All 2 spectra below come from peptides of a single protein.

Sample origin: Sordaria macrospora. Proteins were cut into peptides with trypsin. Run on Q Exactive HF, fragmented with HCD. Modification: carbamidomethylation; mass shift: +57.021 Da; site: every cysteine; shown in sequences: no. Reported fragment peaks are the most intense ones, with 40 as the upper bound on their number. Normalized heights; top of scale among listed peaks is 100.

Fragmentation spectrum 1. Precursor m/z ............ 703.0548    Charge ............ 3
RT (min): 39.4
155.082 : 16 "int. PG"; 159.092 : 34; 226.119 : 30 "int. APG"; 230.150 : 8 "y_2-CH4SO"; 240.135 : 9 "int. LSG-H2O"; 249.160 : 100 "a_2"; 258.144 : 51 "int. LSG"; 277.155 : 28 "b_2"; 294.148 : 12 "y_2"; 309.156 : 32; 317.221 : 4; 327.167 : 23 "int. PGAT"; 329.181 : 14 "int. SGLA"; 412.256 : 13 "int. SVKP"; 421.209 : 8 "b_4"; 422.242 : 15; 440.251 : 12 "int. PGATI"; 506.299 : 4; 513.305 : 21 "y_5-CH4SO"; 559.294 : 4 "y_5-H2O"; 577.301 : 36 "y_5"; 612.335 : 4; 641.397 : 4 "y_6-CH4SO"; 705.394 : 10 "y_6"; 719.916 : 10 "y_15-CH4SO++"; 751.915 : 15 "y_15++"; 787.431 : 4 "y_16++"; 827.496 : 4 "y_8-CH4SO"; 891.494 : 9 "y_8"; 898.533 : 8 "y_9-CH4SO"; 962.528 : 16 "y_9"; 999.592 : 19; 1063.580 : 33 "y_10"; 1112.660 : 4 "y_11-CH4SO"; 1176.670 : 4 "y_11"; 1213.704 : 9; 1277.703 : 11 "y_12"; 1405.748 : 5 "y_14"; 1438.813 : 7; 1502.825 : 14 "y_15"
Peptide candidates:
1. YLSGLAPGATITASVKPSVM(ox)K: secure, 99%

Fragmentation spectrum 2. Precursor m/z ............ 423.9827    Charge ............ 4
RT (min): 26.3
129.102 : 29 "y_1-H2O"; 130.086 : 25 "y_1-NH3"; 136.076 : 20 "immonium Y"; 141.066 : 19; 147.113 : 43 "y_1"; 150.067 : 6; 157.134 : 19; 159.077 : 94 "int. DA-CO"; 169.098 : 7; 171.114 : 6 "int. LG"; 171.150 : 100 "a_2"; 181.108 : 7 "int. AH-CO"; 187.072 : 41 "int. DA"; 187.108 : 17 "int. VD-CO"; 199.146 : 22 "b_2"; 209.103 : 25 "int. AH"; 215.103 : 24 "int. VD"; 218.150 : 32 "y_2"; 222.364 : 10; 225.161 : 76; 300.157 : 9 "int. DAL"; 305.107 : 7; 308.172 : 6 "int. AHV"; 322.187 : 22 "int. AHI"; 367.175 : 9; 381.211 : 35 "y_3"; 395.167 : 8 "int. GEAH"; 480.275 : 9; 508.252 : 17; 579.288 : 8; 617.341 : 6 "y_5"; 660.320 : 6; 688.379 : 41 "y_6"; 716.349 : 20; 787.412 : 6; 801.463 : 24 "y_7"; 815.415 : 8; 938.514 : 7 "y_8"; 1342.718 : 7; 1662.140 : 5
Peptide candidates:
1. VVDALGEAHIAHVYAK: secure, 99%

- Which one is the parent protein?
  assimilatory sulfite reductase (NADPH) (SMACR_00661, A0A8S8ZWQ2).

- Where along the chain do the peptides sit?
  VVDALGEAHIAHVYAK (196-211), YLSGLAPGATITASVKPSVMK (851-871).

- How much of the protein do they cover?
  Residue count: 37 covered of 1030 total (4%).